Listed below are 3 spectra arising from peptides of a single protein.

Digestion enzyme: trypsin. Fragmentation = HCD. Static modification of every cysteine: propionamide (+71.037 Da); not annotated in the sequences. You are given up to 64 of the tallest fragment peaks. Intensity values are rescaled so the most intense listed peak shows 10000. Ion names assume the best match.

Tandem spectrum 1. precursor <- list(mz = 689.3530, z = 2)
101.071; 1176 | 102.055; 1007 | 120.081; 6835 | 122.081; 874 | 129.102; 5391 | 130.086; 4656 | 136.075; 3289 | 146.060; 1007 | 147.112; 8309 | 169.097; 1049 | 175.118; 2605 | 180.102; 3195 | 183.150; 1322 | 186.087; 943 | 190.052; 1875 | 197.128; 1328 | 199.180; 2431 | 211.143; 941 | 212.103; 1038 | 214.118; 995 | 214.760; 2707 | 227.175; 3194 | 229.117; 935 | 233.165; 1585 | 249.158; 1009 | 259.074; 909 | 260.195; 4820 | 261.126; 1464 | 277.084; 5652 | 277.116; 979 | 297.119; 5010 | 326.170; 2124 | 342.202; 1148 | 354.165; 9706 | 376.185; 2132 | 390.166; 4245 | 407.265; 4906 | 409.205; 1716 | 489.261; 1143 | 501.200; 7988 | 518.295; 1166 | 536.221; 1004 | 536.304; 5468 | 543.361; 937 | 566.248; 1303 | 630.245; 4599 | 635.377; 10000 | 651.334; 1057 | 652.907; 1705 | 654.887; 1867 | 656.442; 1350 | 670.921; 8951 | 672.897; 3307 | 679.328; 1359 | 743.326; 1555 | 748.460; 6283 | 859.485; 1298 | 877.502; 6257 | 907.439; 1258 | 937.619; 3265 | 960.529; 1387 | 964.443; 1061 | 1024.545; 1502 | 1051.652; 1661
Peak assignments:
m/z 147.112: y1
m/z 260.195: y2
m/z 407.265: y3
m/z 536.304: y4
m/z 635.377: y5
m/z 748.460: y6
m/z 877.502: y7
m/z 1024.545: y8
m/z 354.165: b3
m/z 501.200: b4
m/z 630.245: b5
m/z 743.326: b6
m/z 129.102: y1-H2O
m/z 130.086: y1-NH3
m/z 518.295: y4-H2O
m/z 859.485: y7-H2O
m/z 566.248: b5-CH4SO
m/z 679.328: b6-CH4SO
m/z 907.439: b8-CH4SO
m/z 326.170: a3
m/z 229.117: int. VE
m/z 259.074: int. M(+15.99)E-H2O
m/z 261.126: int. LM(+15.99)
m/z 277.084: int. M(+15.99)E
m/z 277.116: int. EF
m/z 342.202: int. EIV
m/z 376.185: int. VEF
m/z 390.166: int. ELM(+15.99)
m/z 101.071: imm. Q
m/z 102.055: imm. E
m/z 120.081: imm. F
Proposed peptides:
1. (-17.03)-QELM(+15.99)EIVEFLK: very high, 99%

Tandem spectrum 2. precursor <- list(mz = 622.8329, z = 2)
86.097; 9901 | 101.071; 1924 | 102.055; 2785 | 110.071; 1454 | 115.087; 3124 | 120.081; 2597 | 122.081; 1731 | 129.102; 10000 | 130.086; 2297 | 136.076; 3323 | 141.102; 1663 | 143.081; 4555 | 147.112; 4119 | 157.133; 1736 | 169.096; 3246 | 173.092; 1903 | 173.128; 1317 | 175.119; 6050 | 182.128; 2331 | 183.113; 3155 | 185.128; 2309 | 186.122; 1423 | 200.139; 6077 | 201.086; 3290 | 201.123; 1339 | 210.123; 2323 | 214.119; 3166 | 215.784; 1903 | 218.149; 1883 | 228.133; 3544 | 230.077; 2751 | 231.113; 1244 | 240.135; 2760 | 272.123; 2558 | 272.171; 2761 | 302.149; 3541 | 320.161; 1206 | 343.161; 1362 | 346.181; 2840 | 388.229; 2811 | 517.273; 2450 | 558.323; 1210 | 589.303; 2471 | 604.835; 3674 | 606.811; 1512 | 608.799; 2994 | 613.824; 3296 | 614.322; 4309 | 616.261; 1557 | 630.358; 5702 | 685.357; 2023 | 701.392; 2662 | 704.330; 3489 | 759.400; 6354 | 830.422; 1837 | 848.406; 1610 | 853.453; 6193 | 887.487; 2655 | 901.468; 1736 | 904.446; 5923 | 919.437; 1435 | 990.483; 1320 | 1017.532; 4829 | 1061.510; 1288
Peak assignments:
m/z 175.119: y1
m/z 346.181: y3
m/z 589.303: y5
m/z 704.330: y6
m/z 904.446: y8
m/z 1017.532: y9
m/z 228.133: b2
m/z 210.123: b2-H2O
m/z 101.071: a1
m/z 200.139: a2
m/z 613.824: precursor-H2O^2+
m/z 614.322: precursor-NH3^2+
m/z 86.097: imm. L/I
Proposed peptides:
1. QVLSIDKDGNR: very high, 99%

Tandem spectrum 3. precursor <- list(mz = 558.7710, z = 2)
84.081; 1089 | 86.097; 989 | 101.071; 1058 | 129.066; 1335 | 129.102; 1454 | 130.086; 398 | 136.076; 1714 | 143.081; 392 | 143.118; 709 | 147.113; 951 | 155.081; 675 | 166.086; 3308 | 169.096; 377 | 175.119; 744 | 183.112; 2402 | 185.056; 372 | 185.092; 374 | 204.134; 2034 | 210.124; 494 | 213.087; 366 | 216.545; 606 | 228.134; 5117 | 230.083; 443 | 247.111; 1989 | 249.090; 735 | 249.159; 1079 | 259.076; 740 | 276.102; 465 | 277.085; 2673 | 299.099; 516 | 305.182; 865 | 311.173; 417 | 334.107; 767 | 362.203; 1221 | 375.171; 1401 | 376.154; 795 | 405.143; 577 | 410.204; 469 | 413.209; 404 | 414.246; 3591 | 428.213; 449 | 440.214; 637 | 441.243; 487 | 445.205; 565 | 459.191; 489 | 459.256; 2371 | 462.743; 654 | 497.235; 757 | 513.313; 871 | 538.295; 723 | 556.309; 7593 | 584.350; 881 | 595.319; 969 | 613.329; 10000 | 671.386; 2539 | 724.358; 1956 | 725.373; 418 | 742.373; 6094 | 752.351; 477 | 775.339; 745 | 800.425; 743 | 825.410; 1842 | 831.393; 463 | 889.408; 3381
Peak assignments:
m/z 147.113: y1
m/z 204.134: y2
m/z 305.182: y3
m/z 362.203: y4
m/z 459.256: y5
m/z 556.309: y6
m/z 613.329: y7
m/z 742.373: y8
m/z 889.408: y9
m/z 445.205: y9^2+
m/z 129.066: b2
m/z 228.134: b3
m/z 375.171: b4
m/z 129.102: y1-H2O
m/z 130.086: y1-NH3
m/z 441.243: y5-H2O
m/z 538.295: y6-H2O
m/z 595.319: y7-H2O
m/z 724.358: y8-H2O
m/z 825.410: y9-CH4SO
m/z 413.209: y9-CH4SO^2+
m/z 210.124: b3-H2O
m/z 311.173: b4-CH4SO
m/z 440.214: b5-CH4SO
m/z 497.235: b6-CH4SO
m/z 101.071: a2
m/z 155.081: int. GP
m/z 247.111: int. VM(+15.99)
m/z 249.090: int. M(+15.99)E-CO
m/z 259.076: int. M(+15.99)E-H2O
m/z 277.085: int. M(+15.99)E
m/z 334.107: int. M(+15.99)EG
m/z 376.154: int. VM(+15.99)E
m/z 410.204: int. PPGTG
m/z 84.081: imm. K-NH3
Proposed peptides:
1. GAVM(+15.99)EGPPGTGK: very high, 99%

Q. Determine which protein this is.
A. ATPase AAA-type core domain-containing protein (PANT1444_LOCUS8047, A0A7S0EGD0, Phaeocystis antarctica).

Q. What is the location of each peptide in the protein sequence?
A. QVLSIDKDGNR (115-125), QELMEIVEFLK (233-243), GAVMEGPPGTGK (258-269).

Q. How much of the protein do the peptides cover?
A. Coverage: 34 of 291 residues, 12%.